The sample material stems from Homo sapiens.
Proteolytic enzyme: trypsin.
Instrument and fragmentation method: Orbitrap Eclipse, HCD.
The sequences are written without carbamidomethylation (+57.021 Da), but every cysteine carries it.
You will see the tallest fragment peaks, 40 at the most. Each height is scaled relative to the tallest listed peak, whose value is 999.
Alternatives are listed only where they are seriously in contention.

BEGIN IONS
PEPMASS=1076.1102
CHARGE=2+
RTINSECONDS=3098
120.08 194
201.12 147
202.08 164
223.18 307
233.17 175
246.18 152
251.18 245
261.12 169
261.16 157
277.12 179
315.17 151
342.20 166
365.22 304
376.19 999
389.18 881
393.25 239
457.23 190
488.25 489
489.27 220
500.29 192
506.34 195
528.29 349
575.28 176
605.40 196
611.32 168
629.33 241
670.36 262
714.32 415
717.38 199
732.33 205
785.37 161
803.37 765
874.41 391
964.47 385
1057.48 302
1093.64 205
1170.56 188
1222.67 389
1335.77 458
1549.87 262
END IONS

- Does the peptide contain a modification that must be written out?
  The answer is no.

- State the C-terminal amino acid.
  Lysine, symbol K.

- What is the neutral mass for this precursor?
  The m/z less the proton mass (1.00728), all multiplied by 2, is 2150.206 Da.

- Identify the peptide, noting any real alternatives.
  - LFDLLDVLEFNQVVIFVK (99%)

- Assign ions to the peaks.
  immonium F (120.08); a2 (233.17); y2 (246.18); b2 (261.16); int(DLL) (342.20); b3 (376.19); y3 (393.25); int(DLLD) (457.23); b4 (489.27); y4 (506.34); y5 (605.40); b6 (717.38); y9 (1093.64); y10 (1222.67); y11 (1335.77); y13 (1549.87)

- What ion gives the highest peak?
  The ion b3 accounts for m/z 376.19: the first 3 residues (LFD), charge 1+.